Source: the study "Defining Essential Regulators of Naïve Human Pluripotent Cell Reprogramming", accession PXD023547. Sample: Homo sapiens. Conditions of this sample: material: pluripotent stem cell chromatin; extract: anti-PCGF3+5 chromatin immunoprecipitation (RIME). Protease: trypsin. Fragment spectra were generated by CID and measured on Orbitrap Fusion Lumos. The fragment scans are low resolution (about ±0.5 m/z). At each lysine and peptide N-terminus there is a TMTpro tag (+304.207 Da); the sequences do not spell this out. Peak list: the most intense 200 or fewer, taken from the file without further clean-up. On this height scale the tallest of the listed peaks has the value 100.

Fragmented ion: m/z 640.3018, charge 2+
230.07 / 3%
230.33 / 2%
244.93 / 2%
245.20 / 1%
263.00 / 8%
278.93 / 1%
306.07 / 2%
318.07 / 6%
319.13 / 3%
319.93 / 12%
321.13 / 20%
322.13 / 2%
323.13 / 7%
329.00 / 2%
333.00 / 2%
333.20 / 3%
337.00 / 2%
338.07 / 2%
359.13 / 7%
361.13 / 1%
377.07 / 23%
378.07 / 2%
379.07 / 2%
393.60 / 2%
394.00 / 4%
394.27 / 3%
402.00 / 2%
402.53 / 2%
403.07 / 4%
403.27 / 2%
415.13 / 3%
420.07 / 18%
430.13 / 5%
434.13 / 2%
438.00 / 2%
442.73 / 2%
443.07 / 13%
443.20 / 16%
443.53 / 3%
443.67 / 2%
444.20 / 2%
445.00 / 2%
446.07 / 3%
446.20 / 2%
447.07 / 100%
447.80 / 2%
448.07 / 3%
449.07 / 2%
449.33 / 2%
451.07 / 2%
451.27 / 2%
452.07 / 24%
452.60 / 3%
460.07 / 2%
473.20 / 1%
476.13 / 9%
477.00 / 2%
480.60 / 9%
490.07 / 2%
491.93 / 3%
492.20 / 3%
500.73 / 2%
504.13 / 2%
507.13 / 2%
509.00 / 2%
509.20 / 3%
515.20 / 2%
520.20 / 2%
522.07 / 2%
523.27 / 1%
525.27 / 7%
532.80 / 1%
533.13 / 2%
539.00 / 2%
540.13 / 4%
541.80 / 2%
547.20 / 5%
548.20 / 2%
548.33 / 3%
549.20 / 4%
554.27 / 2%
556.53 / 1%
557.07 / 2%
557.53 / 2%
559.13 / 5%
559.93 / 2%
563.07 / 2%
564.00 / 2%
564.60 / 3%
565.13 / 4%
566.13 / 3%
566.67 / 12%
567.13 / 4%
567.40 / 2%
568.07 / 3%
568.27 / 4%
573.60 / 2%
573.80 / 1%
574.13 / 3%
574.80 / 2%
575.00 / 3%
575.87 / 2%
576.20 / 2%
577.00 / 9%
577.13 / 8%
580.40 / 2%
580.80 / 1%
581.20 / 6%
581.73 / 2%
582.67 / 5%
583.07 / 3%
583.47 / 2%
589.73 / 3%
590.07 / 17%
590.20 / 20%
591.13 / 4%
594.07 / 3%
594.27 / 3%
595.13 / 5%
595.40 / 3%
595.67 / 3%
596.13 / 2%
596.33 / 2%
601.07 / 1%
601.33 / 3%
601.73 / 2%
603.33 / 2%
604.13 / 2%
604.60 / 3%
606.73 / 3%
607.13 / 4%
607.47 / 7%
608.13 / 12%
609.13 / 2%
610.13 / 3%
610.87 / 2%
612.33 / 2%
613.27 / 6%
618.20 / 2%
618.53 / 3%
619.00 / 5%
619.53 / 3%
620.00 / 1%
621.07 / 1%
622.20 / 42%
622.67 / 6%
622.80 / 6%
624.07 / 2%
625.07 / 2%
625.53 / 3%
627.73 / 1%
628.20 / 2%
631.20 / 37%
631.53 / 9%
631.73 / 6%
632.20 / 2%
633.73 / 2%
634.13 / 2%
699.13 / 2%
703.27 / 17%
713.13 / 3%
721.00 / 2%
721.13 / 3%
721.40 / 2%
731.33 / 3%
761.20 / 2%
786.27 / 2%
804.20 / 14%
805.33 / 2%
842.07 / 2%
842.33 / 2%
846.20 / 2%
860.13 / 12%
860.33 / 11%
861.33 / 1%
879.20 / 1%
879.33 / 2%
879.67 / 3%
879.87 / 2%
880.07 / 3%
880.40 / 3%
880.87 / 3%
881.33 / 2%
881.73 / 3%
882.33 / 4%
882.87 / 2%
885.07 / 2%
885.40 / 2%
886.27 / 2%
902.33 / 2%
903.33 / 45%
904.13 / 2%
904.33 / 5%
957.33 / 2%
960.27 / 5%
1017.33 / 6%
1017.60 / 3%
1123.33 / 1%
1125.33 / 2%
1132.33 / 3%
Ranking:
- DPGETVGGDE - confident, 99%
Monoisotopic mass: 1278.5900 Da
Source protein: Caspase-14 (CASP14, P31944)
Residues: 138-147
Protein's organism: Homo sapiens
Measured neutral mass: 1278.589 Da
Peptide ends: one end was not made by the enzyme
Residues the ladder does not order: P2-G3
Labelled peaks:
| m/z | ion |
|---|---|
| 263.00 | y2 |
| 319.93 | y3 |
| 377.07 | y4 |
| 378.07 | y4 13C |
| 420.07 | b1 |
| 476.13 | y5 |
| 477.00 | y5 13C |
| 574.13 | b3 |
| 577.00 | y6 |
| 631.20 | precursor-H2O^2 |
| 703.27 | b4 |
| 786.27 | b5-H2O |
| 804.20 | b5 |
| 805.33 | b5 13C |
| 860.13 | y9 |
| 903.33 | b6 |
| 1017.33 | b8 |
| 1132.33 | b9 |